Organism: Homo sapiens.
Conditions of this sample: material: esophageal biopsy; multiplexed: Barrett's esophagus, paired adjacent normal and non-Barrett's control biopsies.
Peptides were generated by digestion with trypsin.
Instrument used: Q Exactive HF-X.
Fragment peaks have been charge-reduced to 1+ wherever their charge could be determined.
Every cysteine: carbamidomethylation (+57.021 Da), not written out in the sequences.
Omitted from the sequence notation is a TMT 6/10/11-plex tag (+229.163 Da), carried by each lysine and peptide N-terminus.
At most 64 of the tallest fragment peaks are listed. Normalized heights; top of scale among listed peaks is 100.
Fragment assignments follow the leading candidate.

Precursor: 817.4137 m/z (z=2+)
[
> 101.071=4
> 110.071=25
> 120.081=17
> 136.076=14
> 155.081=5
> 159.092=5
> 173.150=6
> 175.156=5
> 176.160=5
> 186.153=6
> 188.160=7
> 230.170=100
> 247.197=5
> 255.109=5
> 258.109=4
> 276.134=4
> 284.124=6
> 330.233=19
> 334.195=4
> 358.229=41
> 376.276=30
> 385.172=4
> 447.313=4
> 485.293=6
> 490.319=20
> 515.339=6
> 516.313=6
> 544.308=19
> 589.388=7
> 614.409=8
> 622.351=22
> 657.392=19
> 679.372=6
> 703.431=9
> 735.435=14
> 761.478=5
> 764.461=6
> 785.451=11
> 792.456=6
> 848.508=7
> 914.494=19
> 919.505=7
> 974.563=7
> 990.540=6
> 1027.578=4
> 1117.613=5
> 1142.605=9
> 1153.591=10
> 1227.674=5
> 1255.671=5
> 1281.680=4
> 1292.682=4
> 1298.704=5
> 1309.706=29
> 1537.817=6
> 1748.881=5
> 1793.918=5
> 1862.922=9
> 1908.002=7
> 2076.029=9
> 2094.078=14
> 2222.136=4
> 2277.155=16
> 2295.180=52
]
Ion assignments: no assignments
Peptide call: unassigned